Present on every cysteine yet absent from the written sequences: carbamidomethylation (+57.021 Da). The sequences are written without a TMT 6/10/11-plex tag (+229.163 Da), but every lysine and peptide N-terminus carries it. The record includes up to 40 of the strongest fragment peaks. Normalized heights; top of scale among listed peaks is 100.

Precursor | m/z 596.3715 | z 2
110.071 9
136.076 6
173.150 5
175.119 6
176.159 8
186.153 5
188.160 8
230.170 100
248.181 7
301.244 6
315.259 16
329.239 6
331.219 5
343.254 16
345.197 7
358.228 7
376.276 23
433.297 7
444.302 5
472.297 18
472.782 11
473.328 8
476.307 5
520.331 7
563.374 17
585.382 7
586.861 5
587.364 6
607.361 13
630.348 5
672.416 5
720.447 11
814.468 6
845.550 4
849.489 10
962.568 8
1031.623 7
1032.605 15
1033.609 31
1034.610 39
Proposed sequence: LEISSGK [0.99]
Chemical formula: C47[13C]8H96N10[15N]2O16
Calculated monoisotopic mass: 1190.7276 Da
Error: +0.7 ppm
Explained intensity: 50%
Cleavages seen: 6 of 6
Source protein: Polyribonucleotide nucleotidyltransferase 1, mitochondrial (Pnpt1, G3V6G7)
Position in protein: 56-62
Neutral mass: 1190.728 Da
Labelled peaks:
- y1, 376.276
- y2, 433.297
- y3, 520.331
- y4, 607.361
- y5, 720.447
- y6, 849.489
- b1, 343.254
- b2, 472.297
- b3, 585.382
- b4, 672.416
- a1, 315.259
- a2, 444.302
- precursor-H2O++, 587.364
- intact tag, 230.170

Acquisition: Sample origin: Rattus norvegicus. Sample details: strain: INS-1E; material: cell lysate; medium: Krebs-Ringer bicarbonate HEPES buffer; multiplexed conditions: high glucose 16.7 mM and low glucose 2.5 mM at 5, 30 and 60 min. The peptides result from digestion with trypsin. The data come from LTQ Orbitrap Elite.